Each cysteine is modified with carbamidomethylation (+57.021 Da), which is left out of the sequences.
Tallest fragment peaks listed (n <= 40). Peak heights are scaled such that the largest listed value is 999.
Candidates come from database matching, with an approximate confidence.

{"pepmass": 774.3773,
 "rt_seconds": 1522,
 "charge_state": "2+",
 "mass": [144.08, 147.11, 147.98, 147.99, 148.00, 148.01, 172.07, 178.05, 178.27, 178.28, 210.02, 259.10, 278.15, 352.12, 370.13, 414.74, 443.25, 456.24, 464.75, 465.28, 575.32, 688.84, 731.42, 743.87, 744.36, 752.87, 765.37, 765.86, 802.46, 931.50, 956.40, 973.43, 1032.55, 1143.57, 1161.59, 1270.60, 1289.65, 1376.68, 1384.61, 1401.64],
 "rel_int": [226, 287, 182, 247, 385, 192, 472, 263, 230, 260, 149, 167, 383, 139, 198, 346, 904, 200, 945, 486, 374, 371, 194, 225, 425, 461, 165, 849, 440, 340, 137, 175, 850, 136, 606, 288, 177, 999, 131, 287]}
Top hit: (carb)-QSQETEARPSIMK
Probability: 0.70
Peaks accounted for: 144.08 [a1], 147.11 [y1], 172.07 [b1], 259.10 [b2], 278.15 [y2], 370.13 [b3-NH3], 575.32 [y5], 688.84 [y12(2+)], 731.42 [y6], 765.37 [p-H2O(2+)], 765.86 [p-NH3(2+)], 802.46 [y7], 931.50 [y8], 956.40 [b8-NH3], 973.43 [b8], 1032.55 [y9], 1161.59 [y10], 1270.60 [b11], 1289.65 [y11], 1376.68 [y12], 1384.61 [b12-NH3], 1401.64 [b12]

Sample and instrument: The study covers Homo sapiens and Mus musculus. Digestion protease: trypsin. For these measurements the instrument was Orbitrap Fusion Lumos and fragmentation was done by HCD.